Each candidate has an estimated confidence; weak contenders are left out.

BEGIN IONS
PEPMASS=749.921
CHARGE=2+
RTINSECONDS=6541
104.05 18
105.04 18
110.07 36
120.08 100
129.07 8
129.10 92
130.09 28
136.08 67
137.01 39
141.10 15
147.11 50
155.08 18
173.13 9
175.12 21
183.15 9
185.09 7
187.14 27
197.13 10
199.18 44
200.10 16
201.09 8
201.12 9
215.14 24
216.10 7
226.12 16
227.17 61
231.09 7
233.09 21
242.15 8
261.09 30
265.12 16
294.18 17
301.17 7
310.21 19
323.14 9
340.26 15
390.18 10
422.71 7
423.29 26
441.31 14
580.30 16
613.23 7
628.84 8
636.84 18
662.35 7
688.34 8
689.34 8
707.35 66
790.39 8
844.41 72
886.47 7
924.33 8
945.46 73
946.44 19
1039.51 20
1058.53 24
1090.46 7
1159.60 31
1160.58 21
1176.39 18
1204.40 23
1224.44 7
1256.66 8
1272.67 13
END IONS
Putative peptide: LILTLTHGTAVCTR [very high, 99%]
Molecular formula: C65H115N19O19S
Theoretical neutral mass: 1497.8337 Da
Explained intensity: 37%
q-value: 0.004
Protein's organism: Macaca mulatta
Fragment annotation: 110.07 -> imm. H; 175.12 -> y1; 199.18 -> a2; 227.17 -> b2; 340.26 -> b3; 422.71 -> y8++; 423.29 -> b4-H2O; 441.31 -> b4; 580.30 -> y11++; 636.84 -> y12++; 689.34 -> y7-H2O; 707.35 -> y7; 844.41 -> y8; 945.46 -> y9; 1058.53 -> y10; 1159.60 -> y11; 1272.67 -> y12

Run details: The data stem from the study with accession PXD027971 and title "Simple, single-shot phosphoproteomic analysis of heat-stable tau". The study's record names Macaca mulatta and Rattus norvegicus. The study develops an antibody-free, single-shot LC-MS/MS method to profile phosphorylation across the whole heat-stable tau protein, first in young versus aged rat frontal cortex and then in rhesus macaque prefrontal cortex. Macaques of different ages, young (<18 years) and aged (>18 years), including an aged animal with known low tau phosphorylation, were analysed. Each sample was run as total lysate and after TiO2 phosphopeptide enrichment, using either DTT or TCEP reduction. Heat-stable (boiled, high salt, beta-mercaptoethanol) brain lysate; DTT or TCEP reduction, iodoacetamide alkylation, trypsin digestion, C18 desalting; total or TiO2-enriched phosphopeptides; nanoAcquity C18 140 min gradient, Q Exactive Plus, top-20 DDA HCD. Sample conditions: material: dorsolateral prefrontal cortex; time: 25.3 years of age; age group: aged; extract: heat-stable fraction, total lysate (unenriched). The proteins were cleaved with trypsin.